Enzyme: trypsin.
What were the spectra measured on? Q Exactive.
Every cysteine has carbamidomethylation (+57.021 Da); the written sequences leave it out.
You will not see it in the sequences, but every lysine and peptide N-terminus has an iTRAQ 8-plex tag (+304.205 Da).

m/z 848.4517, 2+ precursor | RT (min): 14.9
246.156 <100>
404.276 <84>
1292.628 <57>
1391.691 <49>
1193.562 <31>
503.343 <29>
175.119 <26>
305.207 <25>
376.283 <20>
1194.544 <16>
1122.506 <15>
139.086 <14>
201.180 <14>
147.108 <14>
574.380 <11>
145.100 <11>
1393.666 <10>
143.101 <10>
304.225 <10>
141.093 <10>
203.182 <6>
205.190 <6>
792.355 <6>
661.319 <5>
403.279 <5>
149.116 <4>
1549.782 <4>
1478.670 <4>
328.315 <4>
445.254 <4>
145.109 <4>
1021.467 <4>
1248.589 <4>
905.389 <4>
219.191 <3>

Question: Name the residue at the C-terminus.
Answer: It is arginine (R).

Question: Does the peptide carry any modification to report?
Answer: No, none.

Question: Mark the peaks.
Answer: 246.16 y2 | 404.28 b1 | 1292.63 y12 | 1193.56 y11 | 503.34 b2 | 175.12 y1 | 305.21 cleaved tag | 376.28 a1 | 1122.51 y10 | 574.38 b3 | 792.36 y7 | 661.32 y6 | 1021.47 y9

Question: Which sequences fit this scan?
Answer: VVATTQMQATDAR, probability 99%

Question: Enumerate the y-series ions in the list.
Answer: y1, y2, y6, y7, y9, y10, y11 and y12.

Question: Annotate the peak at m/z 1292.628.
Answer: m/z 1292.628, ion y12, the last 12 residues (VATTQMQATDAR), charge 1+.